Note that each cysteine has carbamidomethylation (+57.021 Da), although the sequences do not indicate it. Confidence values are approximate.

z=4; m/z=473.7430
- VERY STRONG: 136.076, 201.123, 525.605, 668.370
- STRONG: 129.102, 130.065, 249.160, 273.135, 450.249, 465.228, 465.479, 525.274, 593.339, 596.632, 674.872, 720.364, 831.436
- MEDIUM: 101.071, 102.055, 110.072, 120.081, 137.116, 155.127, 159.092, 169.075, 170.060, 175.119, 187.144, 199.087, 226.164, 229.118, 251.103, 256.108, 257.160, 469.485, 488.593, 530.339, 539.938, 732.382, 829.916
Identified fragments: 136.08 = immonium Y, 593.34 = y10^2, 273.14 = a2, 450.25 = y11^3, 674.87 = y11^2, 159.09 = immonium W, 488.59 = y12^3, 175.12 = y1, 732.38 = y12^2, 101.07 = immonium Q, 257.16 = y4-NH3^2, 530.34 = y4, 102.06 = immonium E, 469.49 = precursor-NH3^4
Candidate: NWQDYGVREVDQVKR
Confidence: probable
PTMs: none
Error: +4.9 ppm
Matched intensity: 32%
Cleavages seen: 5 of 14
Organism: Homo sapiens
Order taken from the database: N1-Q3, G6-D11, Q12-K14

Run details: The biological source of the sample is Homo sapiens. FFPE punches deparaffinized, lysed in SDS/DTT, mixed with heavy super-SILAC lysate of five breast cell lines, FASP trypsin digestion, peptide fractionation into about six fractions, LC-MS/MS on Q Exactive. Sample details: material: breast tumour tissue (FFPE) spiked with super-SILAC mix. Peptides were generated by digestion with trypsin. Fragmented using HCD.